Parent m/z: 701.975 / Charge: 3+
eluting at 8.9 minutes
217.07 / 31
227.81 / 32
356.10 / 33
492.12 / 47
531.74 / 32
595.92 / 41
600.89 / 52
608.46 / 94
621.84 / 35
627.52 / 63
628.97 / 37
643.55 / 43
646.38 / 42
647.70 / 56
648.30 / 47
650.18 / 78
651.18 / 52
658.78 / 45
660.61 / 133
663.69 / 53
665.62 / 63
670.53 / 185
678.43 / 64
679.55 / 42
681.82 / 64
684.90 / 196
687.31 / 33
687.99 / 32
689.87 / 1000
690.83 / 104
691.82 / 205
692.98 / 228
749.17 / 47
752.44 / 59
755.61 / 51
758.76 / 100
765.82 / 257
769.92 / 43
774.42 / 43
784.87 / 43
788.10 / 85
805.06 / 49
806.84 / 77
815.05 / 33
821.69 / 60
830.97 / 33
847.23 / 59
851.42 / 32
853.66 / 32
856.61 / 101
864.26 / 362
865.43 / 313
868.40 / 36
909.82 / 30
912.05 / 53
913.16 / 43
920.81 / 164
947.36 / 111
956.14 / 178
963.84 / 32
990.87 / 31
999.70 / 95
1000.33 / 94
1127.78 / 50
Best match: SASEPEPNKPSESGQSDPSSS (near certain)
Calculated monoisotopic mass: 2102.8876 Da
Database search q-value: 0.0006
Observed mass: 2102.903 Da
Stretches of unproven order: S1-E6, P7-E12, S13-S16, P18-S21
Marked peaks: y_5 (492.12); y_9 (851.42); y_15^2+ (752.44); b_12^2+ (627.52); b_16^2+ (806.84); b_17^2+ (864.26); y_17-18^2+ (856.61); y_18-18^2+ (920.81); b_19-18^2+ (947.36); b_20^2+ or y_20-18^2+ (999.70)

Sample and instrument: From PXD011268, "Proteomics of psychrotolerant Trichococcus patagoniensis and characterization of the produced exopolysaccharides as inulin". The sample analysed here came from Trichococcus patagoniensis. Conditions of this sample: strain: DSM 18806T; material: cells; treatment: growth at 30 °C; extract: French press lysate, in-gel tryptic digest; fraction: gel slice c. The proteins were cleaved with trypsin. The fragmentation method was CID, and the measurements were made on LTQ Orbitrap. Expect fragment mass errors of up to 0.5 m/z.